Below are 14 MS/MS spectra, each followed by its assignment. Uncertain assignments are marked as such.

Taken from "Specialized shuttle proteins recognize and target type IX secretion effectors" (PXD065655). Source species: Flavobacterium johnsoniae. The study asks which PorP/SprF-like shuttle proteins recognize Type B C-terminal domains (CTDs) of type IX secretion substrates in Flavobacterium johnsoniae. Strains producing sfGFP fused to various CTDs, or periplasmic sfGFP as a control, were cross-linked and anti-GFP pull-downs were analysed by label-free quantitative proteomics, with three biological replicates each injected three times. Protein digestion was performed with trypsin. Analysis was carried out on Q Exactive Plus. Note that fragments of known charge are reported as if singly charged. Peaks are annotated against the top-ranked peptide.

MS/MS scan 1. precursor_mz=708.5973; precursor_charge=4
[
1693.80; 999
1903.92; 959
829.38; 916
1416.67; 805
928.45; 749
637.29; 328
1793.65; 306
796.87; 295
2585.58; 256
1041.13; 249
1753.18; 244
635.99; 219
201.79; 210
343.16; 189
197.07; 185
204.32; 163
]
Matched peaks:
| m/z | ion |
|---|---|
| 637.29 | y6 |
| 796.87 | y16^2+ |
| 1693.80 | y17 +T |
| 1903.92 | y19 +PL |
| 829.38 | b8 |
| 928.45 | b9 +V |
Proposed peptide: EDSRGNAVVPLTGSRN(deam)GAQGQVFDGGNK
Est. probability: 45%
Close rivals: EDSRGNAVVPLTGSRNGAQ(deam)GQVFDGGNK (prob. 5%)
The fragments leave the site open.

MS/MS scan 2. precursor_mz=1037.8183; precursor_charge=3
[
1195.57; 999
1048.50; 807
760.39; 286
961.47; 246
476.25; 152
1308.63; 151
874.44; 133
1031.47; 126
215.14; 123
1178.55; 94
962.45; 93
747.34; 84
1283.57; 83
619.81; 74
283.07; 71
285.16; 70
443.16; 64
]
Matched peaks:
| m/z | ion |
|---|---|
| 476.25 | y4 |
| 760.39 | y7 +GNI |
| 874.44 | y8 +N |
| 961.47 | y9 +S |
| 1048.50 | y10 +S |
| 1195.57 | y11 +F |
| 215.14 | b2 +TL |
| 1031.47 | y10-17 |
| 1178.55 | y11-17 |
| 285.16 | internal-GNI |
Proposed peptide: TLAGPTWN(deam)DYYASAQYLFSSNGNIETAR
Est. probability: 55%
Close rivals: TLAGPTWNDYYASAQYLFSSNGNIETAR picked at isotope +1 (prob. 30%); TLAGPTWNDYYASAQ(deam)YLFSSNGNIETAR (prob. 5%)
Deamidation and a 13C precursor both add about 1 Da.

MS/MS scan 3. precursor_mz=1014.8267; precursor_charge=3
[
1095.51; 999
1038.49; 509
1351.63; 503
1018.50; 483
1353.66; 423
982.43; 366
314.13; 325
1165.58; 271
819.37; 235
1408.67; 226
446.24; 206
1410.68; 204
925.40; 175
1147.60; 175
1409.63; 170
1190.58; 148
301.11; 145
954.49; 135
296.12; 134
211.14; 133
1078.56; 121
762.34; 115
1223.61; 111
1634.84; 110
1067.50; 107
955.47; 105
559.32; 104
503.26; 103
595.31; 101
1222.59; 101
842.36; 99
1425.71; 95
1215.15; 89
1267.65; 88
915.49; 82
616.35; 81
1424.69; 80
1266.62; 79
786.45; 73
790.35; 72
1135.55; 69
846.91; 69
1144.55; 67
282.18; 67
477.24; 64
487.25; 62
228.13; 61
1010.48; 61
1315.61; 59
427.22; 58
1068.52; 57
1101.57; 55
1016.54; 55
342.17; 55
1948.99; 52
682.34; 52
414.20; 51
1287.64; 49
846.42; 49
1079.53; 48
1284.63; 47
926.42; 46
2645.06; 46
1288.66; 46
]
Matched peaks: nothing assigned
Proposed peptide: unknown

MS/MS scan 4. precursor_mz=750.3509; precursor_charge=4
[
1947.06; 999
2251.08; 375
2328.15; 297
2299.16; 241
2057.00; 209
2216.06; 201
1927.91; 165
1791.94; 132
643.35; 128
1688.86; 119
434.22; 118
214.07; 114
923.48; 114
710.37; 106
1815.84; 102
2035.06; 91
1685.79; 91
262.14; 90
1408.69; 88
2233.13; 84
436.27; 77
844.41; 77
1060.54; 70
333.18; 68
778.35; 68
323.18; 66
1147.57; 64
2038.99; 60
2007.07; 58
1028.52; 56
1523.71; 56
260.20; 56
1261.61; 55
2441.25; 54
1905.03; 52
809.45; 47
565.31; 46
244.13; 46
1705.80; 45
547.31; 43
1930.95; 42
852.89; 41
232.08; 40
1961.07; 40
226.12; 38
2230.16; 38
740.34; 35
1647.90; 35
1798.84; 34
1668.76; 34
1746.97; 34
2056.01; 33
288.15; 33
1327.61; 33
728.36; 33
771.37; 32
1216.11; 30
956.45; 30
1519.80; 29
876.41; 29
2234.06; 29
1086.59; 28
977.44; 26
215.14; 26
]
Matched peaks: nothing assigned
Proposed peptide: no reliable match

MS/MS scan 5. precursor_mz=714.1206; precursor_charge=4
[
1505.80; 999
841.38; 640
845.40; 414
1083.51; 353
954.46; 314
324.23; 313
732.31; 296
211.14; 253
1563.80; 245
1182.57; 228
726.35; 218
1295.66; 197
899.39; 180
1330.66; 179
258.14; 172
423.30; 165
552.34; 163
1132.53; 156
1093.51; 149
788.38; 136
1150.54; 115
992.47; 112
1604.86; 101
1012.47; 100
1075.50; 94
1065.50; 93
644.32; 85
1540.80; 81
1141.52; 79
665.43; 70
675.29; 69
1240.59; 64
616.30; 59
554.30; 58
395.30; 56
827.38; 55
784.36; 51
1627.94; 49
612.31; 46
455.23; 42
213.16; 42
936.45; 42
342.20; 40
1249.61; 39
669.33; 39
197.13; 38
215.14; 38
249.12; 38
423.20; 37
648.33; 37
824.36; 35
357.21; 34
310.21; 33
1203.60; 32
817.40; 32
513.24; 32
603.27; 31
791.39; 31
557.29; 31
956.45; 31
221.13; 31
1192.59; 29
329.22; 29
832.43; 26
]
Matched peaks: nothing assigned
Proposed peptide: unassigned

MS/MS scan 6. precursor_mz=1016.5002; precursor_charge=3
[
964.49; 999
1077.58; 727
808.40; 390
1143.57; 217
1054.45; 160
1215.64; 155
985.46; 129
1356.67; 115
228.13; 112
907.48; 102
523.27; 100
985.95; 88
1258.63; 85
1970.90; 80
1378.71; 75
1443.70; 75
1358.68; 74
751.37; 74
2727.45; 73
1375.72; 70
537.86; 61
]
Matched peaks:
| m/z | ion |
|---|---|
| 523.27 | y5 |
| 808.40 | y8 +GDI |
| 907.48 | y9 +V |
| 964.49 | y10 +G |
| 1077.58 | y11 +I |
| 985.46 | b16^2+ |
Proposed peptide: FTENWTEIKDIEYSNVIGVGDISSTTK picked at isotope +1
Est. probability: 55%
Close rivals: FTENWTEIKDIEYSN(deam)VIGVGDISSTTK (prob. 5%)
Deamidation and a 13C precursor both add about 1 Da.

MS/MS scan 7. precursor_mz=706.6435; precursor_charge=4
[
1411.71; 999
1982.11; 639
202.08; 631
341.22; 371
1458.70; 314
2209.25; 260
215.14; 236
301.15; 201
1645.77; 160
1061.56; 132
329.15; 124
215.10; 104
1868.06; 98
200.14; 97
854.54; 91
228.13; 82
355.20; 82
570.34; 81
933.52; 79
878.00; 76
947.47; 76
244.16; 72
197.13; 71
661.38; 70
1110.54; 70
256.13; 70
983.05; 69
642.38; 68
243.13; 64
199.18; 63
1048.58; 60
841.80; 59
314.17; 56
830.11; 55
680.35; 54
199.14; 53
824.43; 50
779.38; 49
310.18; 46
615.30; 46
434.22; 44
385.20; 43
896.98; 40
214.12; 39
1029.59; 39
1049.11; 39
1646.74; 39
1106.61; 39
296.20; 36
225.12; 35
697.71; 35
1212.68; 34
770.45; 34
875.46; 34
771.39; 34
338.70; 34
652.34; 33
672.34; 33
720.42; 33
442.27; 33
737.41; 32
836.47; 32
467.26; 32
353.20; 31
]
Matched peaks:
| m/z | ion |
|---|---|
| 244.16 | y2 +PK |
| 341.22 | y3 +P |
| 442.27 | y4 +T |
| 642.38 | y6 +TV |
| 854.54 | y8 +LV |
| 720.42 | y13^2+ |
| 878.00 | y16^2+ +TDV |
| 1868.06 | y17 +L |
| 1982.11 | y18 +N |
| 661.38 | y18^3+ |
| 2209.25 | y20 +NI |
| 202.08 | b2 +SN |
| 301.15 | b3 +V |
| 983.05 | y18-17^2+ |
| 314.17 | internal-VVD |
| 329.15 | internal-DVN |
Proposed peptide: SNVVDVNINLTDVKDDKVLVTVTPPK picked at isotope +1
Est. probability: 80%

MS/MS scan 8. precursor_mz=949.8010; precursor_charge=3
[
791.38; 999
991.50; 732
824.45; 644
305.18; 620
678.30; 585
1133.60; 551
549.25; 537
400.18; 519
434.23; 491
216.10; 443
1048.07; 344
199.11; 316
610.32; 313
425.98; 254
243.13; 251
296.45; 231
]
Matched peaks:
| m/z | ion |
|---|---|
| 305.18 | y3 +GTK |
| 434.23 | y4 +E |
| 549.25 | y5 +N(deam) |
| 678.30 | y6 +E |
| 791.38 | y7 +I |
| 991.50 | y9 +SI |
| 199.11 | b2 +TP |
| 400.18 | b4 +NS |
| 610.32 | b6 +PI |
| 824.45 | b8 +IT |
| 216.10 | internal-NT |
| 243.13 | internal-IE |
Proposed peptide: TPNSPIITIVDNFNTDNSIIEN(deam)EGTK
Est. probability: 90%
Elemental formula: C122H195N31O47; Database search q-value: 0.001

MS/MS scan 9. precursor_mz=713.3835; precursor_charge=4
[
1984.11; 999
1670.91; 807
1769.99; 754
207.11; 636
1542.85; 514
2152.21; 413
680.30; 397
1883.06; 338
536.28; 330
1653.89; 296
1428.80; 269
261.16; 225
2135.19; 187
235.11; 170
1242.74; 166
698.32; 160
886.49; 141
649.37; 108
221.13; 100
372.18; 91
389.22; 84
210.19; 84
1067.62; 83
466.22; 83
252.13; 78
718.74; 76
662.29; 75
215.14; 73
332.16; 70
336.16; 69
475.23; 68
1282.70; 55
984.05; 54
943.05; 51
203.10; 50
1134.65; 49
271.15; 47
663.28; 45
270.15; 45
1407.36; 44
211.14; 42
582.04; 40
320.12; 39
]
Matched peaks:
| m/z | ion |
|---|---|
| 261.16 | y3 +GGK |
| 389.22 | y4 +Q |
| 536.28 | y5 +F |
| 649.37 | y6 +I |
| 1242.74 | y11 |
| 1428.80 | y12 +W |
| 1542.85 | y13 +N |
| 1670.91 | y14 +Q |
| 1769.99 | y15 +V |
| 1883.06 | y16 +L |
| 1984.11 | y17 +T |
| 2152.21 | y19 +PA |
| 235.11 | b2 +AY |
| 336.16 | b3 +T |
| 698.32 | b6 +TFN |
| 372.18 | y4-17 |
| 1653.89 | y14-17 |
| 984.05 | y17-17^2+ |
| 2135.19 | y19-17 |
| 680.30 | b6-18 |
| 207.11 | a2 |
| 203.10 | internal-TT |
| 211.14 | internal-PI |
| 215.14 | internal-TL |
| 252.13 | internal-PAT-18 |
| 270.15 | internal-PAT |
| 271.15 | internal-NR |
Proposed peptide: AYTTFNPATLVQNWNRPILIFQGGK picked at isotope +1
Est. probability: 99%
Elemental formula: C133H201N35O35; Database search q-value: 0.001

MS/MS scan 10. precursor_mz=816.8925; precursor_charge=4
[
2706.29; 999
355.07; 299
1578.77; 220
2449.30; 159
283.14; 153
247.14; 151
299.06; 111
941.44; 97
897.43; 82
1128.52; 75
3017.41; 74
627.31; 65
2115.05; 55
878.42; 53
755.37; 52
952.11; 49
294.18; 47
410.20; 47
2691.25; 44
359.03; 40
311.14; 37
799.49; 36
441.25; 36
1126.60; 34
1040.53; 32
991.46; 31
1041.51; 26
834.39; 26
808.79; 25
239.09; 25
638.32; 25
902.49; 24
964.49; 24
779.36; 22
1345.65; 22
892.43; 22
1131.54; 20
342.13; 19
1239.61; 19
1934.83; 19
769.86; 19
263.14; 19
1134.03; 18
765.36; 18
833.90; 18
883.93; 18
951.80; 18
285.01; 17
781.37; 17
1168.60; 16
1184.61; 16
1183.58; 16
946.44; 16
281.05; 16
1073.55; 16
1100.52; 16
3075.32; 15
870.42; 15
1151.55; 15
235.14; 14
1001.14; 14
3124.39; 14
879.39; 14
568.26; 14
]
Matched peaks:
| m/z | ion |
|---|---|
| 294.18 | y2 +FK |
| 441.25 | y3 +F |
| 627.31 | y5 +GE |
| 755.37 | y6 +Q |
| 941.44 | y7 +W |
| 1040.53 | y8 +V |
| 1168.60 | y9 +Q |
| 1239.61 | y10 +A |
| 1578.77 | y13 +PQN |
| 964.49 | y16^2+ +VLH |
| 1183.58 | y19^2+ +N(deam)HW |
| 952.11 | y23^3+ |
| 3017.41 | y24 +Y |
| 247.14 | b2 +FV |
| 410.20 | b3 +Y |
| 1151.55 | y9-17 |
| 781.37 | y13-17^2+ |
| 834.39 | b13-18^2+ |
| 342.13 | internal-PDE |
| 638.32 | internal-PQNAQV |
Proposed peptide: FVYFPDEN(deam)HWVLHPQNAQVWQGEFFK picked at isotope +1
Est. probability: 60%
Close rivals: FVYFPDENHWVLHPQNAQVWQGEFFK picked at isotope +2 (prob. 25%)
Deamidation and a 13C precursor both add about 1 Da.

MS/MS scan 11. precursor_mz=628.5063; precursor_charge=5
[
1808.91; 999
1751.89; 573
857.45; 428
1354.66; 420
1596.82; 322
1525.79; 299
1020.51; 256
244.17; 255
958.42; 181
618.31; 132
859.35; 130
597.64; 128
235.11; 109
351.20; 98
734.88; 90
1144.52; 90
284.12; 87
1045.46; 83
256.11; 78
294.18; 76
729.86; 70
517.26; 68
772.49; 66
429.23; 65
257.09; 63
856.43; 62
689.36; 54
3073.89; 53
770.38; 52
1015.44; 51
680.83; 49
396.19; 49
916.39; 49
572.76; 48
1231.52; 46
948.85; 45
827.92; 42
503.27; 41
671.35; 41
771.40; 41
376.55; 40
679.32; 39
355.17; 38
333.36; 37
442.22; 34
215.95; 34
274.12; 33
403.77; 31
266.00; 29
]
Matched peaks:
| m/z | ion |
|---|---|
| 294.18 | y2 +FK |
| 671.35 | y11^2+ |
| 1525.79 | y13 +PS |
| 1596.82 | y14 +A |
| 856.43 | y15^2+ +D |
| 1808.91 | y16 +P |
| 274.12 | b2 +WS |
| 1231.52 | b12 |
| 256.11 | b2-18 |
| 355.17 | b3-18 |
| 284.12 | internal-PDA |
Proposed peptide: WSVSGDREDAAGVPDAPSHFQH(cam)TAGLVFK
Est. probability: 15%
Close rivals: WSVSGDREDAAGVPDAPSH(cam)FQHTAGLVFK (prob. 15%)
The fragments leave the site open.

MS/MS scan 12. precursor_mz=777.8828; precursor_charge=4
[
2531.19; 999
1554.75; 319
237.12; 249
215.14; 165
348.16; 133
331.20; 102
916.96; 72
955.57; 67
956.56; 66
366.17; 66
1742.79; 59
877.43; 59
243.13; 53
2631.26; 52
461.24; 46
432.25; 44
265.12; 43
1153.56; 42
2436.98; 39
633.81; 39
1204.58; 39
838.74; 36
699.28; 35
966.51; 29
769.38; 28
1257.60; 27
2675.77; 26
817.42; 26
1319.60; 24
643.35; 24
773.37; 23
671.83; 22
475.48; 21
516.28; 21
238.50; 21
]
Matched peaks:
| m/z | ion |
|---|---|
| 331.20 | y3 +PSK |
| 432.25 | y4 +T |
| 1204.58 | y11 |
| 916.96 | y17^2+ |
| 966.51 | y18^2+ +V |
| 2531.19 | y23 |
| 877.43 | y24^3+ +V |
| 265.12 | b2 +TY |
| 366.17 | b3 +T |
| 1257.60 | y23-17^2+ |
| 348.16 | b3-18 |
| 461.24 | b4-18 |
| 237.12 | a2 |
| 773.37 | prec-18^4+ |
| 215.14 | internal-TI |
| 699.28 | internal-PEDEEV |
Proposed peptide: TYTIVPEDEEVTVSKVNEKDDN(deam)AVTPSK
Est. probability: 65%
Close rivals: TYTIVPEDEEVTVSKVN(deam)EKDDNAVTPSK (prob. 10%)
The fragments leave the site open.

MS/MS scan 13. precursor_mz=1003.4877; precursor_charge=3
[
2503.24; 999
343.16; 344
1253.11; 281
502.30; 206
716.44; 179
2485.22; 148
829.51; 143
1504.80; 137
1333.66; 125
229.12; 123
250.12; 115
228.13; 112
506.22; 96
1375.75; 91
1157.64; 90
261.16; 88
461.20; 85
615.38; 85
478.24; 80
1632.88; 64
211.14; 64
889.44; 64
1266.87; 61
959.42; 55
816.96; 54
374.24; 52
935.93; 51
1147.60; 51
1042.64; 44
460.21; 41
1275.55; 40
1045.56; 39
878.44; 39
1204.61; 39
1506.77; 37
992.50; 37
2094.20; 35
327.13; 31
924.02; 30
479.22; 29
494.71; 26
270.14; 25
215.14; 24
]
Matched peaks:
| m/z | ion |
|---|---|
| 261.16 | y2 +NK |
| 374.24 | y3 +I |
| 502.30 | y5 +GA |
| 615.38 | y6 +I |
| 716.44 | y7 +T |
| 829.51 | y8 +I |
| 1042.64 | y10 +NV |
| 1157.64 | y11 +D |
| 1375.75 | y13 +FA |
| 1504.80 | y14 +E |
| 1632.88 | y15 +K |
| 816.96 | y15^2+ |
| 2503.24 | y23 |
| 1333.66 | y24^2+ +Y |
| 889.44 | y24^3+ |
| 229.12 | b2 +N(deam)I |
| 343.16 | b3 +N |
| 506.22 | b4 +Y |
| 2485.22 | y23-18 |
| 215.14 | internal-IT |
| 228.13 | internal-IN |
| 327.13 | internal-PND |
Proposed peptide: N(deam)INYPNDSEDNVKEFADNVITIGAINK
Est. probability: 55%
Close rivals: NIN(deam)YPNDSEDNVKEFADNVITIGAINK (prob. 45%)
The fragments leave the site open.

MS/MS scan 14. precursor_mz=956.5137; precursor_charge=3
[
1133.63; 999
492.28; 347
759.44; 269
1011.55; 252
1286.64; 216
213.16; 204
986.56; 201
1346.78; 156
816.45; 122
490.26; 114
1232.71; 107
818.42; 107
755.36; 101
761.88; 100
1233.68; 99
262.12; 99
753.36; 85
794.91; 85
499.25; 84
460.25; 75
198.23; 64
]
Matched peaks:
| m/z | ion |
|---|---|
| 490.26 | y5 |
| 759.44 | y8 +GVL |
| 986.56 | y10 +NL |
| 1133.63 | y11 +F |
| 213.16 | b2 +LV |
| 1011.55 | b9 |
| 761.88 | b14^2+ |
| 818.42 | b15^2+ +L |
| 262.12 | internal-FN |
Proposed peptide: LVGEALQKD(cam)PNNADLVFNLGVLSANAK
Est. probability: 15%
Close rivals: LVGE(cam)ALQKDPNNADLVFNLGVLSANAK (prob. 15%); LVGEALQK(cam)DPNNADLVFNLGVLSANAK (prob. 10%)
The fragments leave the site open.